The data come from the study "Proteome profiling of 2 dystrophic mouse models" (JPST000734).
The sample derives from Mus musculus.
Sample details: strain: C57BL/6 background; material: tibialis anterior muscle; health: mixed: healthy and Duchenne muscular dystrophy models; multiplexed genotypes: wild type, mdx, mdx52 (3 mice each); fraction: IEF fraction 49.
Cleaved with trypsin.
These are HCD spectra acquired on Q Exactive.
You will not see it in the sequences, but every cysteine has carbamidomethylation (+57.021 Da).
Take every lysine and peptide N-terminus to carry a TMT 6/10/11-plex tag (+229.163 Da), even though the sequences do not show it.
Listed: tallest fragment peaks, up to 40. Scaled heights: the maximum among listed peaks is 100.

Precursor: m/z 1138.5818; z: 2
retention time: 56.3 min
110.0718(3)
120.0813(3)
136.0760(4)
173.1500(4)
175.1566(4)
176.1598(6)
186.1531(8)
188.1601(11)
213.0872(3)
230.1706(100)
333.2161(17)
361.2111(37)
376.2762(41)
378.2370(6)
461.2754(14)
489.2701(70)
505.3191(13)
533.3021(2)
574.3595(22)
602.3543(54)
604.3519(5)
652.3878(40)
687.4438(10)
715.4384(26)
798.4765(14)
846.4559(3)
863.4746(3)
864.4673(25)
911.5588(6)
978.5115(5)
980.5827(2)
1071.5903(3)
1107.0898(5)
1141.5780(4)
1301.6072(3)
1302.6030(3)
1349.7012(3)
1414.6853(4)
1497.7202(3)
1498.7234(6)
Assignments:
mz,ion
376.2762,y1 +K
505.3191,y2 +E
652.3878,y3 +F
864.4673,y5 +PD
978.5115,y6 +N
1141.5780,y7 +Y
1301.6072,y8 +C
1414.6853,y9 +L
361.2111,b1 +M
489.2701,b2 +Q
602.3543,b3 +L
715.4384,b4 +I
846.4559,y5-18
1497.7202,y10-64
798.4765,b5-64
911.5588,b6-64
1071.5903,b7-64
333.2161,a1
461.2754,a2
574.3595,a3
687.4438,a4
213.0872,int. PD
120.0813,immonium F
136.0760,immonium Y
230.1706,cleaved tag
1302.6030,y8 isotope
Top candidate: MQLIM(+15.99)LCYNPDFEK
Reliability: very high
Theoretical neutral mass: 2275.1457 Da
Precursor mass error: +1.5 ppm
Share of listed intensity explained: 89%
Cleavages seen: 12 of 13
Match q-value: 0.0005
Taxon: Mus musculus
Measured neutral mass: 2275.149 Da
Order not fixed by the main ion series: P10-D11